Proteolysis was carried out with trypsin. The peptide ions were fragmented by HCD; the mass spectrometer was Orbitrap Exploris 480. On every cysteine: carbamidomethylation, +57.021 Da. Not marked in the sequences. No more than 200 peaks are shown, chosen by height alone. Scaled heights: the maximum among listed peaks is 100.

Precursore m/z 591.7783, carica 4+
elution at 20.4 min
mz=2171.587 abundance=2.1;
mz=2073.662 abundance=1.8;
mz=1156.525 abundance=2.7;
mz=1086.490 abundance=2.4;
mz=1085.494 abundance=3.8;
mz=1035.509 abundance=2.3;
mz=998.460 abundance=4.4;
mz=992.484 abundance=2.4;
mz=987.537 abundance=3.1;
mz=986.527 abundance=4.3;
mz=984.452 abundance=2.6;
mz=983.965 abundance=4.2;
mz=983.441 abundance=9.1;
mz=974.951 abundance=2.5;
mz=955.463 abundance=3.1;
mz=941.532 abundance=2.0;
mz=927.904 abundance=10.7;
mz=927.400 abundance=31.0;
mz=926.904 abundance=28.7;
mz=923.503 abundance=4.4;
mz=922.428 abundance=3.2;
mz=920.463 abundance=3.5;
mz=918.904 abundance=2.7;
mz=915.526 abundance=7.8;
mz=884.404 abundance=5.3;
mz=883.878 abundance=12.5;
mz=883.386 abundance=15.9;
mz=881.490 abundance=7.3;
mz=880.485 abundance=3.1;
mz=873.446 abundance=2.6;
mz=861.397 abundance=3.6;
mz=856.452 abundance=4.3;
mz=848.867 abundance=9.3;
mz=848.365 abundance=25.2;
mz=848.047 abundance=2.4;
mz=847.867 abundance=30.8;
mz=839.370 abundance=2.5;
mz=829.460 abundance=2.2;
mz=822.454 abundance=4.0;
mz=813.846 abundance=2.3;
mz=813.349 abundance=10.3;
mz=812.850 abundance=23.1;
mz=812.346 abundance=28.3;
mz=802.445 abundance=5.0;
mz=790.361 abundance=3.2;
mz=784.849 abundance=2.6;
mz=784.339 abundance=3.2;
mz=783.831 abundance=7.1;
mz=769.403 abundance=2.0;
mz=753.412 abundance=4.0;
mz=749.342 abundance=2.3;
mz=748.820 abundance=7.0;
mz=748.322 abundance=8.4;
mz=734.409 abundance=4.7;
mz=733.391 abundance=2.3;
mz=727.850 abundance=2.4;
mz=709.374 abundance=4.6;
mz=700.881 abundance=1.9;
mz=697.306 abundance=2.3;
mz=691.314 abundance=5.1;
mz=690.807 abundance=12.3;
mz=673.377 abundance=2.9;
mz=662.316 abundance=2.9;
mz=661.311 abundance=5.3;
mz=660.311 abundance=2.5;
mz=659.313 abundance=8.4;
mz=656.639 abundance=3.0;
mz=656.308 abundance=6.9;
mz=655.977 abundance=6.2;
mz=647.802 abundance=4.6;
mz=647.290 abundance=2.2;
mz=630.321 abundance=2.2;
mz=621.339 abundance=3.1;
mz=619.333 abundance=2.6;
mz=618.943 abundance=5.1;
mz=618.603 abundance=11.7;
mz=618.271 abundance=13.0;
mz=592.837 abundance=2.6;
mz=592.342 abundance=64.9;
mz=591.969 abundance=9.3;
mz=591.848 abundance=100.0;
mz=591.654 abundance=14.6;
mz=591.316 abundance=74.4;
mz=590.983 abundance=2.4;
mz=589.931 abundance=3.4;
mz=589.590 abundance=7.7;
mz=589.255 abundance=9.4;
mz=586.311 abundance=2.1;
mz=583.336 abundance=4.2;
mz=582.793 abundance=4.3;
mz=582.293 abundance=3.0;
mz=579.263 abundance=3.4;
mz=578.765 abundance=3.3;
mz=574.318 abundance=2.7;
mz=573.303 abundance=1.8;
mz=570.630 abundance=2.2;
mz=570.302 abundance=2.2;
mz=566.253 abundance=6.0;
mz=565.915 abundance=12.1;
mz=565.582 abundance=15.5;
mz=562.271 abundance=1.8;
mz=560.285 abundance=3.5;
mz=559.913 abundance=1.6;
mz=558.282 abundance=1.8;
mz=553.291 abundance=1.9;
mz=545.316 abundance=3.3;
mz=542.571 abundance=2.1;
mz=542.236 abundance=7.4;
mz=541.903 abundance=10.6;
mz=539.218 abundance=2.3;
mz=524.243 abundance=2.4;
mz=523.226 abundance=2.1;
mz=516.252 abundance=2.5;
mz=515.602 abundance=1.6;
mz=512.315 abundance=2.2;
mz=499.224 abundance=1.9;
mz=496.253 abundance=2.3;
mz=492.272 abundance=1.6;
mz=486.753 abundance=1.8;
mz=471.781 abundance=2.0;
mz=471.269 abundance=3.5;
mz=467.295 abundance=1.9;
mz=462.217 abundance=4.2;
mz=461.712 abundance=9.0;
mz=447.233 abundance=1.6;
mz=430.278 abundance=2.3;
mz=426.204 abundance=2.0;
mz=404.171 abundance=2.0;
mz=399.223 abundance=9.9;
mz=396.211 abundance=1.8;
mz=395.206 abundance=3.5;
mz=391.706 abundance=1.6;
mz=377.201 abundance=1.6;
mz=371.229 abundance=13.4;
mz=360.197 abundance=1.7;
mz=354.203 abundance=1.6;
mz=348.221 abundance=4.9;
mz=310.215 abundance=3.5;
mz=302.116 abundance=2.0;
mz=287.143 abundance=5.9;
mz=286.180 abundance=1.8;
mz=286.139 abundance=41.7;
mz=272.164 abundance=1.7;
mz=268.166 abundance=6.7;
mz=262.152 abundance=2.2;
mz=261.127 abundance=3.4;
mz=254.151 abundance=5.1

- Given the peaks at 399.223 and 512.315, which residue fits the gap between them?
  They sit 113.092 apart, and that matches leucine or isoleucine (L/I) (residue mass 113.084).

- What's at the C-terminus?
  R, that is, arginine.

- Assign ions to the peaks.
  b3+ = 286.139; b3+ iso1 = 287.143; a4+ = 371.229; y3+ = 395.206; y3+ iso1 = 396.211; b4+ = 399.223; y13+++ = 499.224; b5+ = 512.315; y4+ = 524.243; y15+++ = 541.903; y15+++ iso1 = 542.236; y15+++ iso2 = 542.571; y16+++ = 565.582; y16+++ iso1 = 565.915; y16+++ iso2 = 566.253; y10++ = 578.765; y10++ iso1 = 579.263; y17+++ = 589.255; y17+++ iso1 = 589.590; y18+++ = 618.271; y18+++ iso1 = 618.603; y18+++ iso2 = 618.943; y11++ = 647.290; y19+++ = 655.977; y19+++ iso1 = 656.308; y19+++ iso2 = 656.639; y5+ = 661.311; y5+ iso1 = 662.316; y12++ = 690.807; y12++ iso1 = 691.314; y13++ = 748.322; y13++ iso1 = 748.820; y14++ = 783.831; y14++ iso1 = 784.339; y6+ = 790.361; y15++ = 812.346; y15++ iso1 = 812.850; y15++ iso2 = 813.349; y15++ iso3 = 813.846; y16-NH3++ = 839.370; y16++ = 847.867; y16++ iso1 = 848.365; y16++ iso2 = 848.867; y7+ = 861.397; y17++ = 883.386; y18++ = 926.904; y18++ iso1 = 927.400; y18++ iso2 = 927.904; y19-NH3++ = 974.951; y19++ = 983.441; y8+ = 998.460; y9+ = 1085.494; y9+ iso1 = 1086.490; y10+ = 1156.525

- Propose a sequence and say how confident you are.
  LGDILSAAGADSHASHAEHEGYR
P(correct): 0.99
Probably co-isolated: PVITLPDGSQR/2 at m/z 591.83, with b3+ = 310.215; y4+ = 447.233; y6+ = 659.313; y8+ = 873.446; b9+ = 880.485; y9+ = 986.527